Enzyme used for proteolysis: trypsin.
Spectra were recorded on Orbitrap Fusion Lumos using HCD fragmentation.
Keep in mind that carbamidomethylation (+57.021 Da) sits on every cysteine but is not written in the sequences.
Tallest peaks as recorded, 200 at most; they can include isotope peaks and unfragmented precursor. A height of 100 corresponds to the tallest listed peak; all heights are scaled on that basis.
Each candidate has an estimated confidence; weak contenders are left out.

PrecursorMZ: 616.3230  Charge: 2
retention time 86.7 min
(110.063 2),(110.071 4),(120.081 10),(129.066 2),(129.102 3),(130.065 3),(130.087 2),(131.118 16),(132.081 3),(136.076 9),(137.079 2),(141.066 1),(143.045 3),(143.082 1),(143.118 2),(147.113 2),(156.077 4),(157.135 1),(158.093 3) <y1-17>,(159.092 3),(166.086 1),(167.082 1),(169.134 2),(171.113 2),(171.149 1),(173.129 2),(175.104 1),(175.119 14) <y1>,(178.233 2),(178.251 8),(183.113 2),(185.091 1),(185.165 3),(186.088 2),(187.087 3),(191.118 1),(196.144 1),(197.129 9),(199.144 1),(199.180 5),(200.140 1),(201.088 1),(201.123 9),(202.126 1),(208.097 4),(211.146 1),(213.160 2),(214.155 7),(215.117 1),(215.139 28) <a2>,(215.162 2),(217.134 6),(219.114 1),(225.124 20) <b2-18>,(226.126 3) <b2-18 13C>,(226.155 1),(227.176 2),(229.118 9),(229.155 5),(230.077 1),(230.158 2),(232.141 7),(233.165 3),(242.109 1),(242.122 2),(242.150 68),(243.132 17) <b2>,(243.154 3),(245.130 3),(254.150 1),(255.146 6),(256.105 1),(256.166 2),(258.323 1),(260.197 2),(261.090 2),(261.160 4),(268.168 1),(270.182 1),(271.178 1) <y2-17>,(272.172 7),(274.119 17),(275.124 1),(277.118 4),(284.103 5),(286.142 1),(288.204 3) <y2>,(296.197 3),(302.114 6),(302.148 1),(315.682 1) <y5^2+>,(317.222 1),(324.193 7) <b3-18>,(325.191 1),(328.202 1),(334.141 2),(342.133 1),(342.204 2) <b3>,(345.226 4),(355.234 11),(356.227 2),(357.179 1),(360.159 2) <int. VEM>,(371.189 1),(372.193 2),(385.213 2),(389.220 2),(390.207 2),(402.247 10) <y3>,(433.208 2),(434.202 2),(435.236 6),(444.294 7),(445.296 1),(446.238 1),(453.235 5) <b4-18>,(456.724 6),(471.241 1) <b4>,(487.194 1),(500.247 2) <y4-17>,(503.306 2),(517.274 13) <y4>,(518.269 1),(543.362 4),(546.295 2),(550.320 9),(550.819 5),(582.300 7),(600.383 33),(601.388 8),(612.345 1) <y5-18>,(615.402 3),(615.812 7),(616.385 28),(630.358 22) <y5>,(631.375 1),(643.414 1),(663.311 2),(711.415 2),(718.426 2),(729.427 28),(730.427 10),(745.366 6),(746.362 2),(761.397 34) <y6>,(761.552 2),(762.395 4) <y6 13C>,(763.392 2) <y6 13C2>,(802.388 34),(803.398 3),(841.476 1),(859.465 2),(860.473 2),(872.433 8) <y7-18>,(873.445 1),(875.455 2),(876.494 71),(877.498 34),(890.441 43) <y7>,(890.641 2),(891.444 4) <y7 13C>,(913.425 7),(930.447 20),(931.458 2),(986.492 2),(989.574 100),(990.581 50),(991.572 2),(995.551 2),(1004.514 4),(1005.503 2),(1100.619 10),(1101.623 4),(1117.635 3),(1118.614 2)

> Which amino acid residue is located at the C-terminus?
Arginine (R)

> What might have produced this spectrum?
1) ELVEMLDNLR (prob. 0.99)
Likely interfering peptide: IQIFEGVVIGR [z=2] - y2 232.141, b2 242.150, y3 345.226, b3 355.234, y4 444.294, y5 543.362, y6 600.383, y7 729.427, y8 876.494, y9 989.574, y10 1117.635